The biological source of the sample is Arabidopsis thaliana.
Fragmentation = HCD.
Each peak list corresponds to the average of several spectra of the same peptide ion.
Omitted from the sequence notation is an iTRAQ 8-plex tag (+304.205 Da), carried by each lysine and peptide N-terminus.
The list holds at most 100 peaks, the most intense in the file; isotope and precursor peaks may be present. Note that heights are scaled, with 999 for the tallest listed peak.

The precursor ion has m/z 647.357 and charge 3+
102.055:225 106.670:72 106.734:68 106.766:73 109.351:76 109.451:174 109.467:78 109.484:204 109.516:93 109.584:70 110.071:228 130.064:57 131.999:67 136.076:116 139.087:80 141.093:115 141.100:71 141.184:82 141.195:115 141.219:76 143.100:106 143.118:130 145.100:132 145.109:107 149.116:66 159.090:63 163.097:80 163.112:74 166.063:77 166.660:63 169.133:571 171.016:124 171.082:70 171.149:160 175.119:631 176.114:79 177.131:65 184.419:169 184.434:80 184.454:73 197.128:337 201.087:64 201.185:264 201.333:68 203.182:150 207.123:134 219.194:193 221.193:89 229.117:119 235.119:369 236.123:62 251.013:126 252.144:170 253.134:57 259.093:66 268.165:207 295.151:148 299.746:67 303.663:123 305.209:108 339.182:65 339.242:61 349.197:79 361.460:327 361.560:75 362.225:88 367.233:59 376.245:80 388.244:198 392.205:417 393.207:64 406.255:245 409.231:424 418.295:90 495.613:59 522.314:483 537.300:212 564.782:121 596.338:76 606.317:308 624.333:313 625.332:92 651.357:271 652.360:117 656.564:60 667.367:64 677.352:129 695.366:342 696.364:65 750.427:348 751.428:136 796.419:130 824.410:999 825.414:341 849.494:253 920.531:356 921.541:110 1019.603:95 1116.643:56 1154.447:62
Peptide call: TMSAEPVAVVELPHR, 0.99
Chemical formula: C78[13C]7H142N23[15N]O25S; Monoisotopic mass: 1939.0504 Da; Explained intensity: 59%; Backbone bonds with an ion: 12 of 14; Species: Arabidopsis thaliana; Residues whose order the peaks leave open: T1-M2, P13-H14
Assigned peaks: 175.12 -> y_1, 409.23 -> y_3, 522.31 -> y_4, 651.36 -> y_5, 750.43 -> y_6, 849.49 -> y_7, 920.53 -> y_8, 1019.60 -> y_9, 1116.64 -> y_10, 537.30 -> b_2, 624.33 -> b_3, 695.37 -> b_4, 824.41 -> b_5, 295.15 -> y_2-17, 392.21 -> y_3-17, 606.32 -> b_3-18, 596.34 -> a_3, 667.37 -> a_4, 796.42 -> a_5, 169.13 -> internal PV-28, 197.13 -> internal PV, 201.09 -> internal AE, 207.12 -> internal PH-28, 229.12 -> internal VE, 235.12 -> internal PH, 268.17 -> internal PVA, 367.23 -> internal PVAV, 102.06 -> Imm-E, 110.07 -> Imm-H, 305.21 -> cleaved tag, 236.12 -> internal PH+i, 393.21 -> y_3-17+i, 625.33 -> b_3+i, 652.36 -> y_5+i, 696.36 -> b_4+i, 751.43 -> y_6+i, 825.41 -> b_5+i, 921.54 -> y_8+i